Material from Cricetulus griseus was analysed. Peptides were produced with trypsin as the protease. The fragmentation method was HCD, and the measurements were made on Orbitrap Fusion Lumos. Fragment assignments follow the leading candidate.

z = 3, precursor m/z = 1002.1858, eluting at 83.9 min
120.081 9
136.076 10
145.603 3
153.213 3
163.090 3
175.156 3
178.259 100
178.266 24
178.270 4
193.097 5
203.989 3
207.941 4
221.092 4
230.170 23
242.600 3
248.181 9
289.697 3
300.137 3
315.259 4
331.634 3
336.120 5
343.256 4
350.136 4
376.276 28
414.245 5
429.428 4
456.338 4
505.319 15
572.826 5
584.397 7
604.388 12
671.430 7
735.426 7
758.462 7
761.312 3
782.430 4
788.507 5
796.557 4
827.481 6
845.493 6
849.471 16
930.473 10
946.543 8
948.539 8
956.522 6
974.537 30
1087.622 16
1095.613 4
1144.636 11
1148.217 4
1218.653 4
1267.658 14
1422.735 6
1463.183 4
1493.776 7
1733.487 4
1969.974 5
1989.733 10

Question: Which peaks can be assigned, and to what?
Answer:
immonium F	120.081
immonium Y	136.076
GY-CO internal	193.097
GY internal	221.092
tag ion	230.170
a1	315.259
GYD internal	336.120
b1	343.256
YDA internal	350.136
y1	376.276
b2	456.338
y2	505.319
b3	584.397
y3	604.388
b4	671.430
y4	735.426
b5	758.462
b6-H2O	827.481
b6	845.493
y5	849.471
a7	946.543
y6	948.539
b7-H2O	956.522
b7	974.537
b8	1087.622
y7	1095.613
b9	1144.636
y9	1267.658
b11	1422.735
b12	1493.776

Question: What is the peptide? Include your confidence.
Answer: [TMT6plex]-ILQSSSEIGYDAMLGDFVNMVEK[TMT6plex]
Confidence: confident, 99%
Lower-ranked matches: n/a